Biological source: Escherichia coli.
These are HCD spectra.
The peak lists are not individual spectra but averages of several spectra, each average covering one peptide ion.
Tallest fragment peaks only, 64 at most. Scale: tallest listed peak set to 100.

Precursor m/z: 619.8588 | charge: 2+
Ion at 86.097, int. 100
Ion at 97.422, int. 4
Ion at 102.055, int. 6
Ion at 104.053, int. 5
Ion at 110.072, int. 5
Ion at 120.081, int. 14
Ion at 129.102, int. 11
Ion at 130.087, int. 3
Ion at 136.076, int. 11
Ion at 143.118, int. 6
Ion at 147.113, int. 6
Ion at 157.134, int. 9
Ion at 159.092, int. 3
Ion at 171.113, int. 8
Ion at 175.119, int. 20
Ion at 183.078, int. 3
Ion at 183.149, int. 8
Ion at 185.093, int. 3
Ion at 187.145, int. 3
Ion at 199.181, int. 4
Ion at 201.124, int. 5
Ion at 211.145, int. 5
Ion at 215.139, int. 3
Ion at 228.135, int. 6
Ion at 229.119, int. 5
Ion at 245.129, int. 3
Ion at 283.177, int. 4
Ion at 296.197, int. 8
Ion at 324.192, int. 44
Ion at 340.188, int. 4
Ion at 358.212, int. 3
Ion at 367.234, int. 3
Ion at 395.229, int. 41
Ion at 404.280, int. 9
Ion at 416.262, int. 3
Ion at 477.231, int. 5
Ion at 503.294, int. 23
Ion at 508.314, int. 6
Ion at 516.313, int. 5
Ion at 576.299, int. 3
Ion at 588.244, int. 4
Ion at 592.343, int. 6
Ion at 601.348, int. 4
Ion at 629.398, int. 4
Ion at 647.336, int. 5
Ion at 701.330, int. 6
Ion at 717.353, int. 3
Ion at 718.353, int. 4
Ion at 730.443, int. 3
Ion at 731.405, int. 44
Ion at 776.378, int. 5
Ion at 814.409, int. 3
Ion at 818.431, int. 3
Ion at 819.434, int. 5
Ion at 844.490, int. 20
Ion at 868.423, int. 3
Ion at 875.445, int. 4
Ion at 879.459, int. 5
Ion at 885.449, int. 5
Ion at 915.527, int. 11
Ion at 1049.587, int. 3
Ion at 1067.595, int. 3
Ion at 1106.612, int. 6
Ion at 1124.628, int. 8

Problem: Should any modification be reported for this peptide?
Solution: The answer is yes: cyclisation to pyroglutamate on Q1.

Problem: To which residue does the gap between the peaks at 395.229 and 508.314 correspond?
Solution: They sit 113.085 apart, and that matches leucine or isoleucine (L/I) (residue mass 113.084).

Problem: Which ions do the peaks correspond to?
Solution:
175.119 y1 +R
416.262 y4 +GAL
503.294 y5 +S
731.405 y7 +LD
844.490 y8 +L
915.527 y9 +A
324.192 b3 +Q(pyro)VI
395.229 b4 +A
508.314 b5 +L
296.197 a3
367.234 a4
201.124 internal LD-CO
229.119 internal LD
86.097 immonium L/I

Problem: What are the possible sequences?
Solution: {"Q(pyro)VIALLDSGALR": "secure, 99%"}

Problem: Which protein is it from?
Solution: 2,3,4,5-tetrahydropyridine-2,6-dicarboxylate N-succinyltransferase (dapD, P0A9D8), residues 33 to 44.

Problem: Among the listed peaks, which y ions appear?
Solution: y1, y4, y5, y7, y8 and y9.

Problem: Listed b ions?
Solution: b3, b4 and b5.

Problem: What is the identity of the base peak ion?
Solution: Peak m/z 86.097 -> immonium L/I: the immonium ion of leucine or isoleucine.